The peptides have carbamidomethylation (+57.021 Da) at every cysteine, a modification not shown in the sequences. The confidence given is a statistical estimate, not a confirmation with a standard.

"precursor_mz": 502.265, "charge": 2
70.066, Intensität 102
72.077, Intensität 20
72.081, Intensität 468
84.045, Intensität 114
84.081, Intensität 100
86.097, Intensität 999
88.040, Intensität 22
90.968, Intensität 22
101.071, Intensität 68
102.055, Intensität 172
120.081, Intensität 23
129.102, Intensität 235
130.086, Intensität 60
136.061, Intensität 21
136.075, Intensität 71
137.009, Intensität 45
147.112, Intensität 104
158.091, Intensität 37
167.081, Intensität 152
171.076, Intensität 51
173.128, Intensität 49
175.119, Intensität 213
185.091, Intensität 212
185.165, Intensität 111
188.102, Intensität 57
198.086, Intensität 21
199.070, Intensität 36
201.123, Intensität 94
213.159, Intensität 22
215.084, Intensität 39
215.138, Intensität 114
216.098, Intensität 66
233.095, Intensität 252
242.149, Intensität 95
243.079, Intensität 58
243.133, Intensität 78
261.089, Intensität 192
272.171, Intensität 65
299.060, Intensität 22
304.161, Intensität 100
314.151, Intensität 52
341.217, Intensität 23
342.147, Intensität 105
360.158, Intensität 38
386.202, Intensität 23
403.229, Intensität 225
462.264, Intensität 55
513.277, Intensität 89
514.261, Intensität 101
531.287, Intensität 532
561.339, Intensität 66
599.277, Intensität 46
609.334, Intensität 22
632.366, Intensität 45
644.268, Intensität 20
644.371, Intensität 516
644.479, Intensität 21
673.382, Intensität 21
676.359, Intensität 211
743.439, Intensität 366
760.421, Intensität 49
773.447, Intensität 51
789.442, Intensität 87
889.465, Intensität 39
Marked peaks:
y1+	175.119
y2+	304.161
y3+	403.229
y4+	531.287
y5+	644.371
y6+	743.439
b2+	261.089
b3+	360.158
y1-NH3+	158.091
y3-NH3+	386.202
y4-H2O+	513.277
y4-NH3+	514.261
b2-H2O+	243.079
b3-H2O+	342.147
a1+	102.055
a2+	233.095
internal-VI-CO	185.165
internal-VI	213.159
internal-IQ	242.149
internal-VIQ	341.217
Imm-V	72.081
Imm-E-H2O	84.045
Imm-L/I	86.097
Imm-Q	101.071
Putative IDs:
1. EMVIQVER (prob. 99%)
Modified residues: none; Calculated mass: 1002.5168 Da; Explained intensity: 65%; Order taken from the database: E1-M2

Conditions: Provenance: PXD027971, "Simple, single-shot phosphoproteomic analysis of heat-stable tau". The study's record names Macaca mulatta and Rattus norvegicus. Recorded for this sample: material: dorsolateral prefrontal cortex; time: 28.6 years of age; age group: aged; extract: heat-stable fraction, total lysate (unenriched). The proteins were cleaved with trypsin. Recorded on Q Exactive.